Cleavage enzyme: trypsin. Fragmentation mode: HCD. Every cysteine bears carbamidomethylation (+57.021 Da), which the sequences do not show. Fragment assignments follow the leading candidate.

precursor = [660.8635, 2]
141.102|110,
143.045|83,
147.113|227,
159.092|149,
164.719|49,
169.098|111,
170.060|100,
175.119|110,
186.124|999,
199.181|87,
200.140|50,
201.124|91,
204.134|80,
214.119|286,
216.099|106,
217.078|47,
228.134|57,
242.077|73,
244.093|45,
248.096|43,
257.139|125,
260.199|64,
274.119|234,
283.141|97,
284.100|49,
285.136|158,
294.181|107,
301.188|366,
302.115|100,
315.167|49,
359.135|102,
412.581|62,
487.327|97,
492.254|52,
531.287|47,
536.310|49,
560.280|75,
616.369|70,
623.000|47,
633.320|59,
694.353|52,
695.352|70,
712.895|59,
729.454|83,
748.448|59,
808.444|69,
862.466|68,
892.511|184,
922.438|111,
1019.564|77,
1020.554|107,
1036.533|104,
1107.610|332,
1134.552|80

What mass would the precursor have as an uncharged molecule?
Subtract 1.00728 from the m/z and multiply the result by 2: 1319.712 Da.

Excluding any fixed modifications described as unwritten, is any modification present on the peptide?
No modification to report.

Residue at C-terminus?
Lysine, i.e. K.

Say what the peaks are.
147.11 y1 +K; 260.20 y2 +L; 487.33 y4 +NL; 616.37 y5 +E; 729.45 y6 +L; 892.51 y7 +Y; 1107.61 y9 +SQ; 214.12 b2 +NV; 283.14 b3-18; 186.12 a2; 315.17 internal VSQ

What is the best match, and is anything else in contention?
NVSQYLENLLK (99%)